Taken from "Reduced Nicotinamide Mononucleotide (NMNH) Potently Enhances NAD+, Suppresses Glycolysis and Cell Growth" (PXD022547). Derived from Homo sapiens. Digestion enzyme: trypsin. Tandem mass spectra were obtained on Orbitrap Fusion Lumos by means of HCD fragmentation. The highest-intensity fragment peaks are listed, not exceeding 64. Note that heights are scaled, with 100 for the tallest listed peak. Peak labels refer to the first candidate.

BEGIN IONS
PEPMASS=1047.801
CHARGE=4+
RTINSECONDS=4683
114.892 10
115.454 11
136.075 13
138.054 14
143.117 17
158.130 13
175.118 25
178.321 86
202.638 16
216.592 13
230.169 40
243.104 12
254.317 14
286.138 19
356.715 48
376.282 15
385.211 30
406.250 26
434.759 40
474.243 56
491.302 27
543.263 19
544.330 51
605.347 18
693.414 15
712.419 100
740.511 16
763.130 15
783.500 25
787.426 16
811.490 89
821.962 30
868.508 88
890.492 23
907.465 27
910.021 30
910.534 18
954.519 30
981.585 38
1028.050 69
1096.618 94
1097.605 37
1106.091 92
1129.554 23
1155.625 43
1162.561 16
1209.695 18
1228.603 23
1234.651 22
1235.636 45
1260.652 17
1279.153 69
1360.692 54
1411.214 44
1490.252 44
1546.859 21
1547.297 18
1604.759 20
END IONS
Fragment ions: 136.08 is imm Y, 175.12 is y1, 230.17 is cleaved tag, 286.14 is y5-H2O++, 356.72 is b5++, 385.21 is internal VGID, 406.25 is b6++, 434.76 is b7++, 474.24 is y4, 491.30 is b8++, 544.33 is b3, 605.35 is b10++, 712.42 is b5, 811.49 is b6, 821.96 is y13++, 868.51 is b7, 890.49 is y14++, 907.47 is y22+++, 954.52 is y15++, 981.59 is b8, 1028.05 is y16++, 1096.62 is b9, 1106.09 is y18++, 1129.55 is y10, 1155.63 is y19++, 1209.70 is b10, 1234.65 is y33+++, 1235.64 is y20++, 1279.15 is y21++, 1360.69 is y22++, 1411.21 is y23++, 1490.25 is y25++
Ranked matches: {"(+42.01)-SK(+229.16)GPAVGIDLGTTYSC(+57.02)VGVFQHGK(+229.16)VEIIANDQGNR": "very strong, 99%"}
Formula: C177[13C]8H297N49[15N]2O57S
Bond coverage: 21 of 34
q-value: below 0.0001
Precursor neutral mass: 4187.175 Da
Order not shown by the fragments: S1-K2, P4-A5, G11-T12, G18-V19, G23-V25, E26-D31, Q32-N34